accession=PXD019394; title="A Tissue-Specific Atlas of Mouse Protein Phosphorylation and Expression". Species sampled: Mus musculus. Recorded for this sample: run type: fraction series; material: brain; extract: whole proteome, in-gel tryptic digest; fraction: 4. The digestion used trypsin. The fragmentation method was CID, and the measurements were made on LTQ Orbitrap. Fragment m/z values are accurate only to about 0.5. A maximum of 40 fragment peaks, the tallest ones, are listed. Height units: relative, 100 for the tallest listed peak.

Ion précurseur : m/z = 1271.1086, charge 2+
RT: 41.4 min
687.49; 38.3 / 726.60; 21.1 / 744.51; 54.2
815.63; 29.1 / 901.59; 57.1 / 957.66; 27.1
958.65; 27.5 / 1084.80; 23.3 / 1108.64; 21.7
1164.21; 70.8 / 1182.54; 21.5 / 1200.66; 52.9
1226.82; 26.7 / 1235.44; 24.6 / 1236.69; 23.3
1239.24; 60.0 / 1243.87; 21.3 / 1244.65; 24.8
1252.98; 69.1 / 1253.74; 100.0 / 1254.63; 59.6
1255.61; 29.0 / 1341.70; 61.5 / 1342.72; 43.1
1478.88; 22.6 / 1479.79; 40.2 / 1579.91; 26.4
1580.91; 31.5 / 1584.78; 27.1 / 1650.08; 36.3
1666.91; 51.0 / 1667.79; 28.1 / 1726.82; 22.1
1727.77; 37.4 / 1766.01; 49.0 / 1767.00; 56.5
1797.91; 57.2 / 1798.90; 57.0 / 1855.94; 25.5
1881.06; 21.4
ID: SQSASSIDVSTHAPSEAAAGPGSELGK, fairly confident
Modified residues: none; Calculated monoisotopic mass: 2540.1991 Da; Protein: Phosphatidylinositide phosphatase SAC2 (Inpp5f, Q8CDA1); Position in protein: 906-932
Ions assigned: 1253.74: y14-NH3 or b13-H2O, 1341.70: y15, 1797.91: b19, 1798.90: b19 isotope, 1767.00: y19 isotope, 744.51: y8, 1200.66: b12, 1666.91: y18, 1766.01: y19, 1342.72: y15 isotope, 687.49: y7, 1580.91: y17 isotope, 815.63: y9, 1667.79: y18 isotope, 1584.78: b16, 957.66: y11, 1579.91: y17, 1084.80: y23++, 1478.88: y16, 1726.82: b18, 1182.54: b12-H2O, 1881.06: y20